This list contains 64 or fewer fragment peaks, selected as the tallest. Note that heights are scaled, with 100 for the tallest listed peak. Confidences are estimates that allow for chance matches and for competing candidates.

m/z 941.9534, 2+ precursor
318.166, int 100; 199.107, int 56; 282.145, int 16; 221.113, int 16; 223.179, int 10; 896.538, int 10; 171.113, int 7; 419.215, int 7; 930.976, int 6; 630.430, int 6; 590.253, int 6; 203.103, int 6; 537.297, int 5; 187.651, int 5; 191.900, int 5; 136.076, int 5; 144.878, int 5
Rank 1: LSEYDLIEGMAELTPTT
Match probability: 0.60
Observed mass: 1881.892 Da
Annotated peaks:
318.166, int 100 (y3); 199.107, int 56 (int. TP); 282.145, int 16 (none); 221.113, int 16 (y2); 223.179, int 10 (none); 896.538, int 10 (none); 171.113, int 7 (int. TP-CO); 419.215, int 7 (y4); 930.976, int 6 (none); 630.430, int 6 (none); 590.253, int 6 (b5-H2O); 203.103, int 6 (y2-H2O); 537.297, int 5 (none); 187.651, int 5 (none); 191.900, int 5 (none); 136.076, int 5 (imm Y); 144.878, int 5 (none)

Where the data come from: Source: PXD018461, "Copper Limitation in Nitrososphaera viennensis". organism=Nitrososphaera viennensis EN76. Recorded for this sample: strain: EN76; material: cells; treatment: copper limitation (TETA chelator); time: 13 days; extract: TRIzol protein extract. Digestion protease: trypsin. Tandem mass spectra were obtained on Q Exactive Plus. Note that fragments of known charge are reported as if singly charged.